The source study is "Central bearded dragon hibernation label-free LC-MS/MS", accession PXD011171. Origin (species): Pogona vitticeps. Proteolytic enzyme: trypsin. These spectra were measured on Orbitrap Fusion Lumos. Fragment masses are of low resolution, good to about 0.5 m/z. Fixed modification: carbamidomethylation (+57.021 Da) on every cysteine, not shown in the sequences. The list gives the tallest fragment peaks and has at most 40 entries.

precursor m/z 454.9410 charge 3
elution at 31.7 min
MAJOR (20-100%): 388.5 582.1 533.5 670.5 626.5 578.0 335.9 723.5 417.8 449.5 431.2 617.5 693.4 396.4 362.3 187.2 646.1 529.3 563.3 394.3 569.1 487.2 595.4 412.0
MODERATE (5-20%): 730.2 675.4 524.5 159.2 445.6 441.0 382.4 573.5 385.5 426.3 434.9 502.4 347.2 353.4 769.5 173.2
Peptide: EAPPAKVPAVQKK
Certainty: very high
Alternative assignments: nothing close
PTMs: none
Precursor error: -1.4 ppm
Explained intensity: 50%
Bond coverage: 8 of 12
From protein: Titin (TTN, A0ABM5EUM0)
Position in protein: 10526-10538
Organism: Pogona vitticeps
Precursor neutral mass: 1361.801 Da
Order taken from the database: P4-A5, V10-K13
Labelled peaks: [(173.2, "a2"), (335.9, "y6(2+)"), (347.2, "b7(2+)"), (385.5, "y7(2+)"), (388.5, "y11(3+)"), (431.2, "b9(2+)"), (449.5, "y8(2+)"), (502.4, "y4"), (533.5, "y10(2+)"), (573.5, "y5"), (582.1, "y11(2+)"), (617.5, "y12(2+)"), (670.5, "y6"), (675.4, "b7-H2O"), (693.4, "b7"), (769.5, "y7")]